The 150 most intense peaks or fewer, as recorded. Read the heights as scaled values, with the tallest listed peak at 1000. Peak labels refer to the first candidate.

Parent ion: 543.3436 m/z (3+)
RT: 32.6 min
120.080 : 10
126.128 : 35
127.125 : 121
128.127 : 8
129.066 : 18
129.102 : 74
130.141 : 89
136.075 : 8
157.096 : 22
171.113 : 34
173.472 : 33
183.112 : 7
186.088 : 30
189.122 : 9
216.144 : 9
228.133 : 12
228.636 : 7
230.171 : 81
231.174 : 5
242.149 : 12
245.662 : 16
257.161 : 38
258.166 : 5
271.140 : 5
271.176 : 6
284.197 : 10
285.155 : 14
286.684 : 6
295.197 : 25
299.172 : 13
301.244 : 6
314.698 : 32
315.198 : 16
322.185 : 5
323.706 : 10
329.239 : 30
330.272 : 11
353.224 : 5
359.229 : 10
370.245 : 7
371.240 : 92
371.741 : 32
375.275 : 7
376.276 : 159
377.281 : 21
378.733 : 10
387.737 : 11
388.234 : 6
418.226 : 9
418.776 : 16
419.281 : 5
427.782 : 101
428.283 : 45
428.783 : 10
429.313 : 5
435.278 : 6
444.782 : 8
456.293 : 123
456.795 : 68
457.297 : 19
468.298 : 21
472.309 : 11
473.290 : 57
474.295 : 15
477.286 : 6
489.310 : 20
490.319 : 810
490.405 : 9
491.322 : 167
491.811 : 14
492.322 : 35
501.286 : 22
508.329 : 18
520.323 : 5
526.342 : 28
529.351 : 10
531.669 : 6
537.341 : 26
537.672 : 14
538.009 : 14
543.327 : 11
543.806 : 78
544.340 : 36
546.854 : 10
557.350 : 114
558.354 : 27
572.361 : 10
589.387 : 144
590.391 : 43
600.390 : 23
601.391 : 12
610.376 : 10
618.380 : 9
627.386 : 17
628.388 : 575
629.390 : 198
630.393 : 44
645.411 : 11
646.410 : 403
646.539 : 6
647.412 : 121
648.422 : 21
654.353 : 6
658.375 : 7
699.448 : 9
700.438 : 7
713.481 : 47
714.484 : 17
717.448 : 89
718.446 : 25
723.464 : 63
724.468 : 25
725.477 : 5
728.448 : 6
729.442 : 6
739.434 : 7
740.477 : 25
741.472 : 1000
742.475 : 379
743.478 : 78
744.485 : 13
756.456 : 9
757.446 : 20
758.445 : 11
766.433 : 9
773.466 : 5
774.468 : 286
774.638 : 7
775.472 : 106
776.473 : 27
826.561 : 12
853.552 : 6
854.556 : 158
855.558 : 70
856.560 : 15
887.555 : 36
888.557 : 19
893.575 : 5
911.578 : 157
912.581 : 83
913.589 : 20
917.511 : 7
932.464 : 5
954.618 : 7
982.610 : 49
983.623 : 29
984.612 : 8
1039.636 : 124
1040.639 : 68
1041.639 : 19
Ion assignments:
376.276 → y1
490.319 → y2
245.662 → y2 2+
589.387 → y3
295.197 → y3 2+
646.410 → y4
323.706 → y4 2+
717.448 → y5
359.229 → y5 2+
774.468 → y6
387.737 → y6 2+
887.555 → y7
329.239 → b1
557.350 → b3
628.388 → b4
741.472 → b5
854.556 → b6
911.578 → b7
982.610 → b8
1039.636 → b9
472.309 → y2-H2O
473.290 → y2-NH3
572.361 → y3-NH3
286.684 → y3-NH3 2+
757.446 → y6-NH3
610.376 → b4-H2O
723.464 → b5-H2O
893.575 → b7-H2O
301.244 → a1
529.351 → a3
600.390 → a4
713.481 → a5
826.561 → a6
954.618 → a8
537.341 → p-H2O 3+
129.066 → internal GA
129.102 → internal GV-CO
157.096 → internal GV
171.113 → internal LG
186.088 → internal GAG
228.133 → internal AGV
242.149 → internal LGA
271.140 → internal GVN
284.197 → internal LLG
285.155 → internal GAGV
299.172 → internal LGAG
230.171 → intact tag
126.128 → tag reporter
127.125 → tag reporter
128.127 → tag reporter
130.141 → tag reporter
231.174 → intact tag 13C
377.281 → y1 13C
474.295 → y2-NH3 13C
491.322 → y2 13C
492.322 → y2 13C2
537.672 → p-H2O 3+ 13C
538.009 → p-H2O 3+ 13C2
558.354 → b3 13C
590.391 → y3 13C
601.391 → a4 13C
629.390 → b4 13C
630.393 → b4 13C2
647.412 → y4 13C
714.484 → a5 13C
718.446 → y5 13C
724.468 → b5-H2O 13C
725.477 → b5-H2O 13C2
742.475 → b5 13C
743.478 → b5 13C2
744.485 → b5 13C3
758.445 → y6-NH3 13C
775.472 → y6 13C
776.473 → y6 13C2
855.558 → b6 13C
856.560 → b6 13C2
888.557 → y7 13C
912.581 → b7 13C
913.589 → b7 13C2
1040.639 → b9 13C
1041.639 → b9 13C2
Rank 1: (+229.16)-VVEALLGAGVNK(+229.16) (0.99)
Modified residues: a TMT 6/10/11-plex tag on the N-terminus and a TMT 6/10/11-plex tag on K12 | Formula: C68[13C]8H132N16[15N]2O20 | Error: +0.9 ppm | Intensity explained: 84% | Measured neutral mass: 1627.009 Da | Stretches of unproven order: V2-E3

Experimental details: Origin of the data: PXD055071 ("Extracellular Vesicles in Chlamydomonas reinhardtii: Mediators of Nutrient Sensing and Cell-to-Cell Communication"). The biological source of the sample is Chlamydomonas reinhardtii. The peptides result from digestion with trypsin. Mass spectrometer Orbitrap Fusion, fragmentation HCD.